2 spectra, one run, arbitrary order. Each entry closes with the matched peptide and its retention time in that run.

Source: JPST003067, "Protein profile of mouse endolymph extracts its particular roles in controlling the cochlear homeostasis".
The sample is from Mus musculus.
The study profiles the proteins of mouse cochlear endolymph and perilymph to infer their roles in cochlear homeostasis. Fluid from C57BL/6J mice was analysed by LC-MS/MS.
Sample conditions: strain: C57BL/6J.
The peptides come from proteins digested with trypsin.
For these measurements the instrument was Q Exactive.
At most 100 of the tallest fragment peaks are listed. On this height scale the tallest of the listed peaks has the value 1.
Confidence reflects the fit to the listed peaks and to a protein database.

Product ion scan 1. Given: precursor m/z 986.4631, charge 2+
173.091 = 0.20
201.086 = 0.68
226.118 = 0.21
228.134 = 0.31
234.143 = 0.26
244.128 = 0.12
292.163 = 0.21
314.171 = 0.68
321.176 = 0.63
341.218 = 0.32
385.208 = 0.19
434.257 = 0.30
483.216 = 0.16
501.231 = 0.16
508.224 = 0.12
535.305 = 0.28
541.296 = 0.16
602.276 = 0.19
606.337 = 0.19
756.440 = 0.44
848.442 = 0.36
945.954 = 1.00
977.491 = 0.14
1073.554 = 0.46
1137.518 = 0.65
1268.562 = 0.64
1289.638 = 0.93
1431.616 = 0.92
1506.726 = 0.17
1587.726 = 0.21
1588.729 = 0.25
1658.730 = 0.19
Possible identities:
- AELAK[+27.9949]YMC[+57.0215]ENQATISSK	90%
Ions assigned: 173.091 = a2 | 201.086 = b2 | 228.134 = int AK[+27.9949] | 234.143 = y2 | 314.171 = b3 | 321.176 = y3 | 341.218 = int LAK[+27.9949] | 385.208 = b4 | 434.257 = y4 | 535.305 = y5 | 541.296 = b5 | 606.337 = y6 | 848.442 = y8 | 977.491 = y9 | 1137.518 = y10 | 1268.562 = y11 | 1431.616 = y12 | 1587.726 = y13 | 1588.729 = y13 13C | 1658.730 = y14
Elution time: 67.8 minutes

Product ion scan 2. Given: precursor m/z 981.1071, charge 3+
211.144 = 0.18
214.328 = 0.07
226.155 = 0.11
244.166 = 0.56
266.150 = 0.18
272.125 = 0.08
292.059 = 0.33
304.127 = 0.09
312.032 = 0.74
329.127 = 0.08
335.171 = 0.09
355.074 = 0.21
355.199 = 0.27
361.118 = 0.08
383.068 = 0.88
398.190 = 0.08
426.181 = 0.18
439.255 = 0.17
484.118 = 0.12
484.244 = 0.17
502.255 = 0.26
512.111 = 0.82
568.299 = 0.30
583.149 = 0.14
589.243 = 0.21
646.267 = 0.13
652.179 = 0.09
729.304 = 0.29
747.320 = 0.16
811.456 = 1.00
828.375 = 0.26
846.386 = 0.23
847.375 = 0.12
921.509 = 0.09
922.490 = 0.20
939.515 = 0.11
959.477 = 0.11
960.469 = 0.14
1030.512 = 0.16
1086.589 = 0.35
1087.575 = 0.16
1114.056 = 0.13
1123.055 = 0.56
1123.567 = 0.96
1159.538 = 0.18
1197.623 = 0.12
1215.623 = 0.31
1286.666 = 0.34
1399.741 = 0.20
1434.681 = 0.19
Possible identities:
- C[+47.9847]C[+57.0215]AEANPPAC[+57.0215]YGTVLAEFQPLVEEPK	90%
Ions assigned: 211.144 = int PL | 226.155 = y2-H2O | 244.166 = y2 | 266.150 = int PPA | 272.125 = int AEA | 312.032 = b2 | 329.127 = int PAC[+57.0215] | 355.074 = a3 | 355.199 = y3-H2O | 361.118 = int C[+57.0215]AE | 383.068 = b3 | 426.181 = int PPAC[+57.0215] | 439.255 = int PLVE | 484.118 = a4 | 484.244 = y4-H2O | 502.255 = y4 | 512.111 = b4 | 568.299 = int PLVEE | 583.149 = b5 | 589.243 = int PPAC[+57.0215]Y | 646.267 = int PPAC[+57.0215]YG | 811.456 = y7 | 921.509 = y8-H2O | 922.490 = y8-NH3 | 939.515 = y8 | 1086.589 = y9 | 1114.056 = y20-H2O^2 | 1123.055 = y20^2 | 1123.567 = y20^2 13C | 1197.623 = y10-H2O | 1215.623 = y10 | 1286.666 = y11 | 1399.741 = y12
Elution time: 109.5 minutes